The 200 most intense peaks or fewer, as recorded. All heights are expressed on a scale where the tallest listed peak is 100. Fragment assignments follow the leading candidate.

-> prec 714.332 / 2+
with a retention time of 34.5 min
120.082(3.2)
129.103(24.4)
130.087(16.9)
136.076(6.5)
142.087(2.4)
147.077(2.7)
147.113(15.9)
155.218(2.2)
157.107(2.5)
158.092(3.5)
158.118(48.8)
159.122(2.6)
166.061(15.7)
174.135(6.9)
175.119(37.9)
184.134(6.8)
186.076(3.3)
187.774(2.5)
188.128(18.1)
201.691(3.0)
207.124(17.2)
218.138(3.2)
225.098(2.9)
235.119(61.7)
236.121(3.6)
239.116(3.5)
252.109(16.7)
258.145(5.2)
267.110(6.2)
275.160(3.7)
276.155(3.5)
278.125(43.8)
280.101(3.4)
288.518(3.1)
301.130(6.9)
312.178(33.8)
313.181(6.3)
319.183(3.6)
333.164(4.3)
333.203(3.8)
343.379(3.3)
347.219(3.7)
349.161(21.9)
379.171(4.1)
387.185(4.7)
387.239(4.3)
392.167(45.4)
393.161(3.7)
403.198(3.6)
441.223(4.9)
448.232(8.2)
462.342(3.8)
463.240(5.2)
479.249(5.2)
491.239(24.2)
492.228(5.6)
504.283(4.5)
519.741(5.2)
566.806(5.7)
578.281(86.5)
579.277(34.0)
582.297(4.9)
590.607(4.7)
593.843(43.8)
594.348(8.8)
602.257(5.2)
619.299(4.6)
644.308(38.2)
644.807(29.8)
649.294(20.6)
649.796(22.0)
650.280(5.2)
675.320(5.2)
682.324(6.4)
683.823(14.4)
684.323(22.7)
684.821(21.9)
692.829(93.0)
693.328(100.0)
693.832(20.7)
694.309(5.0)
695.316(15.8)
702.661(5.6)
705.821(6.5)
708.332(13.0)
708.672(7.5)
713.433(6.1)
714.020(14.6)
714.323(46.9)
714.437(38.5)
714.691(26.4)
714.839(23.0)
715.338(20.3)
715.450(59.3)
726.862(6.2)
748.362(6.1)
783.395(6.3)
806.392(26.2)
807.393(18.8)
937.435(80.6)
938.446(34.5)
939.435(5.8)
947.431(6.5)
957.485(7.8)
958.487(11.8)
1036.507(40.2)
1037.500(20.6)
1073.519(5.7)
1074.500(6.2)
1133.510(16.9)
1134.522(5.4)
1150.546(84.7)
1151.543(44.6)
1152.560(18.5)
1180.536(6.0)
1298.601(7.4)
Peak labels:
- 157.107: y1-H2O
- 158.092: y1-NH3
- 175.119: y1
- 278.125: b2
- 312.178: y2
- 313.181: y2 isotope
- 392.167: b3
- 441.223: y3
- 463.240: a4
- 491.239: b4
- 578.281: y4
- 644.308: y10++
- 644.807: y10++ isotope
- 705.821: prec-NH3++
- 806.392: y6
- 807.393: y6 isotope
- 937.435: y7
- 938.446: y7 isotope
- 1036.507: y8
- 1133.510: y9-NH3
- 1134.522: y9-NH3 isotope
- 1150.546: y9
- 1151.543: y9 isotope
Peptide: (+43.01)-PHNVMIDHEHR
Assignment confidence: near certain, 99%
Other candidates: none
Bond coverage: 9 of 10
Precursor neutral mass: 1426.649 Da

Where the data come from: The sample material stems from Homo sapiens. Conditions of this sample: run type: fraction series; strain: HEK293; material: cells; dose: 250 µg peptide; fraction: 05. Cleavage enzyme: trypsin. Fragmentation type: HCD.